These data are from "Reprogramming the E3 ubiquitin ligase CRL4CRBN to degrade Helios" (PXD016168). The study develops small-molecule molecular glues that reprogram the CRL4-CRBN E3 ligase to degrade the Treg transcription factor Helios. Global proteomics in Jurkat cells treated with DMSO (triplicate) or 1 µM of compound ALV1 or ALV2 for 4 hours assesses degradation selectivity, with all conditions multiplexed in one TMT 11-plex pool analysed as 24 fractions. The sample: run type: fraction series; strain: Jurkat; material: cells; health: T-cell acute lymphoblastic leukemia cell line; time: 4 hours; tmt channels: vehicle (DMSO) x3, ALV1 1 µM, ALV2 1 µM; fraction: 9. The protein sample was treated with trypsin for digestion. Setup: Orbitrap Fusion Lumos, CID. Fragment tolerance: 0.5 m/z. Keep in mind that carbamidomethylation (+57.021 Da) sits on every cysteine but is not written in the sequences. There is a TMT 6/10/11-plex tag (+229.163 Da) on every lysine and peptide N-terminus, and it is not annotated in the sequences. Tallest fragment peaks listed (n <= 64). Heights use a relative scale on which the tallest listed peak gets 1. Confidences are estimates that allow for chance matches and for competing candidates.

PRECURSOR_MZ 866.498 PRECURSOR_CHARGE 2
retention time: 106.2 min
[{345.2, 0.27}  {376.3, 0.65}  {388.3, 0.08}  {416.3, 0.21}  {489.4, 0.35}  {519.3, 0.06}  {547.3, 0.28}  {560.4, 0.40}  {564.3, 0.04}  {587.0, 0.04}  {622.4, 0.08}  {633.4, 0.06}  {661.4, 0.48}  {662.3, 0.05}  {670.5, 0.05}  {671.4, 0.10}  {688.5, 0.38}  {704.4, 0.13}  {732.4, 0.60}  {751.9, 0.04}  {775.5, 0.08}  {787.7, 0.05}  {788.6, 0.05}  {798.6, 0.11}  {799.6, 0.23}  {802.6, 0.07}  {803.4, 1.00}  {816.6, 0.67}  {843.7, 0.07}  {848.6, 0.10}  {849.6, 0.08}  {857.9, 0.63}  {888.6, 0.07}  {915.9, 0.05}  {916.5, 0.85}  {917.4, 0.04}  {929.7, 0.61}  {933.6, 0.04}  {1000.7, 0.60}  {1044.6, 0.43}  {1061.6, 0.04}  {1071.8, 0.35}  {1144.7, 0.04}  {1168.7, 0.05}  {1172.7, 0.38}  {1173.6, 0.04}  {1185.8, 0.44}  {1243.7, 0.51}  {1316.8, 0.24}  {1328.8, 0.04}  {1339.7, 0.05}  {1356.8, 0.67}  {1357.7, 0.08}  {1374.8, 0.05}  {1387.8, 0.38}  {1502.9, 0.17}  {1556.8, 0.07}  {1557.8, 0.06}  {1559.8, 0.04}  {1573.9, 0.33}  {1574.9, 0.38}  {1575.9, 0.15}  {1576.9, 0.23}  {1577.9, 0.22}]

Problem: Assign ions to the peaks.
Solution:
ion	m/z
y1	376.3
y2	489.4
y3	560.4
y4	688.5
y5	816.6
y6	929.7
y7	1000.7
y8	1071.8
y9	1185.8
y10	1316.8
y11	1387.8
b1	345.2
b2	416.3
b3	547.3
b4	661.4
b5	732.4
b6	803.4
b7	916.5
b8	1044.6
b9	1172.7
b10	1243.7
b11	1356.8
y4-H2O	670.5
y4-NH3	671.4
y5-H2O	798.6
y5-NH3	799.6
y9-NH3	1168.7
b11-NH3	1339.7
a2	388.3
a3	519.3
a4	633.4
a5	704.4
a6	775.5
a7	888.6
a9	1144.7
a11	1328.8
p-H2O 2+	857.9
b4 13C	662.3
b7 13C	917.4
b9 13C	1173.6
b11 13C	1357.7

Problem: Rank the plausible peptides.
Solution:
1. DAMNAAIQQAIK (0.99)

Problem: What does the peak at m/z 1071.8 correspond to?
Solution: Assignment for m/z 1071.8: y8, i.e. the last 8 residues (AAIQQAIK), charge 1+.

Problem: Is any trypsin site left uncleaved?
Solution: There are none.